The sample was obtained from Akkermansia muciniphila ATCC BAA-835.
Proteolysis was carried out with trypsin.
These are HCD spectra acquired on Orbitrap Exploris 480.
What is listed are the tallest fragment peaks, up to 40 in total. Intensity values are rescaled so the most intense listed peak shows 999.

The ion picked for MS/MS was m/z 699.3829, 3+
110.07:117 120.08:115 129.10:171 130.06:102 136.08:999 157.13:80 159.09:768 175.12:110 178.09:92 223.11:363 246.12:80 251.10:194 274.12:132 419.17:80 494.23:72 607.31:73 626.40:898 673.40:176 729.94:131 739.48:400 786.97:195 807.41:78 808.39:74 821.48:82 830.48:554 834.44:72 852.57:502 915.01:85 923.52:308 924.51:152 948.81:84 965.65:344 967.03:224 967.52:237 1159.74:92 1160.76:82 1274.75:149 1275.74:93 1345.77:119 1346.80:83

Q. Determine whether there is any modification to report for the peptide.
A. No modifications to list.

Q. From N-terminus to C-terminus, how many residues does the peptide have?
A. 18 residues long.

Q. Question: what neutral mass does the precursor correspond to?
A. The value is 2095.127 Da, the product of (m/z − 1.00728) and 3.

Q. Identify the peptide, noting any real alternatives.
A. YSWSNLADGHLLLPLLQR
Est. probability: 0.99

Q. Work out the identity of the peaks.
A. 110.07 imm. H, 136.08 imm. Y, 159.09 imm. W, 175.12 y(1), 223.11 a(2), 246.12 int(SW-CO), 251.10 b(2), 274.12 int(SW), 419.17 b(3)-H2O, 626.40 y(5), 673.40 y(12)(2+), 729.94 y(13)(2+), 739.48 y(6), 786.97 y(14)(2+), 821.48 y(15)-H2O(2+), 830.48 y(15)(2+), 852.57 y(7), 915.01 y(16)-NH3(2+), 923.52 y(16)(2+), 965.65 y(8), 967.03 y(17)(2+), 1159.74 y(10), 1274.75 y(11)

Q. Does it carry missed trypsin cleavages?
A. No.

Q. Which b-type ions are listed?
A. b2.

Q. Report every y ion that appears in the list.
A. y1, y5, y6, y7, y8, y10, y11, y12, y13, y14, y15, y16 and y17.